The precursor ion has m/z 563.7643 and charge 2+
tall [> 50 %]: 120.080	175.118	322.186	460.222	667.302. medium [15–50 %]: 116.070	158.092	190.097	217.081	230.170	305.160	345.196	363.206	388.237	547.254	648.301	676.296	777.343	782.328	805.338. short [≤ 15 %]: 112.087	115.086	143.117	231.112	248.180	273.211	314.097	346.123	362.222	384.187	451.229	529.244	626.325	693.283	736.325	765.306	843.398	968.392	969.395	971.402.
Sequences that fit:
1) [TMT6plex]-DN[Deamidated]SEEFR: confident, 99%
PTMs: a TMT 6/10/11-plex tag on the N-terminus and deamidation on N2
Molecular formula: C44[13C]4H72N11[15N]O19
Precursor error: -0.1 ppm
Explained intensity: 76%
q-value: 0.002
Neutral mass: 1125.514 Da
Annotation: 112.087 (immonium R-NH3); 120.080 (immonium F); 158.092 (y1-NH3); 175.118 (y1); 217.081 (int(SE)); 230.170 (tag ion); 305.160 (y2-NH3); 322.186 (y2); 345.196 (b1); 346.123 (int(SEE)); 451.229 (y3); 460.222 (b2); 529.244 (b3-H2O); 547.254 (b3); 648.301 (a4); 667.302 (y5); 676.296 (b4); 765.306 (y6-NH3); 777.343 (a5); 782.328 (y6); 805.338 (b5)

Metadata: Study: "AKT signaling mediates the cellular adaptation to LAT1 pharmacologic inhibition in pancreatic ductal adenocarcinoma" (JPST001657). Sample organism: Homo sapiens. The study asks how pancreatic cancer cells adapt to pharmacologic inhibition of the amino acid transporter LAT1. MIA PaCa-2 cells were treated with the LAT1 inhibitor JPH203, and a second experiment combined it with the AKT inhibitor MK-2206. Each experiment is one TMT-multiplexed set: the phosphoproteomics set was enriched by IMAC and run as several fractions, and the combination set was run as two runs. The digestion used trypsin. Data were collected on Q Exactive.